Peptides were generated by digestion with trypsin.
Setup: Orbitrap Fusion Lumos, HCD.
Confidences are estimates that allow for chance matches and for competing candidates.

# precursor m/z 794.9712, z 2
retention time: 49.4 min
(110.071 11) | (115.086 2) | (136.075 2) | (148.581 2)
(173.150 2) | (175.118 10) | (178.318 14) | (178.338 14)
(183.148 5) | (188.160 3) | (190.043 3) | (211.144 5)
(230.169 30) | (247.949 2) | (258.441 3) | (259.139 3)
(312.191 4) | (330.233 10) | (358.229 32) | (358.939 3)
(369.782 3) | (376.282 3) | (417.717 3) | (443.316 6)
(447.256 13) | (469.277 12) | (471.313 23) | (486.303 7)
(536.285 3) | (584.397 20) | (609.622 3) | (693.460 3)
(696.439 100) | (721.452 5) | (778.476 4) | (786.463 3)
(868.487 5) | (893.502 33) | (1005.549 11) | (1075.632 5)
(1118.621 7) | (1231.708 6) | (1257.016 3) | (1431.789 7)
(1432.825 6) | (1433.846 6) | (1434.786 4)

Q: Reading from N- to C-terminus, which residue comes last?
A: R = arginine.

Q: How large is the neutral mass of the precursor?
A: With 1.00728 as the proton mass, (m/z − 1.00728) × 2 = 1587.928 Da.

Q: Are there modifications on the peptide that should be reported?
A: Yes, the peptide bears a TMT 6/10/11-plex tag on the N-terminus.

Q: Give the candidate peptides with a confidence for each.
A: [TMT6plex]-QILHGDPLPLTR 99%

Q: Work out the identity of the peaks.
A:
  110.071 imm. H
  175.118 y1+
  183.148 int PL-CO
  211.144 int PL
  230.169 intact tag
  259.139 y2-NH3+
  312.191 int PLT
  330.233 a1+
  358.229 b1+
  443.316 a2+
  447.256 b6++
  469.277 y4-NH3+
  471.313 b2+
  486.303 y4+
  584.397 b3+
  693.460 a4+
  696.439 y6+
  721.452 b4+
  778.476 b5+
  786.463 prec-NH3++
  868.487 y8+
  893.502 b6+
  1005.549 y9+
  1118.621 y10+
  1231.708 y11+

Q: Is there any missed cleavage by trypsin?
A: There are none.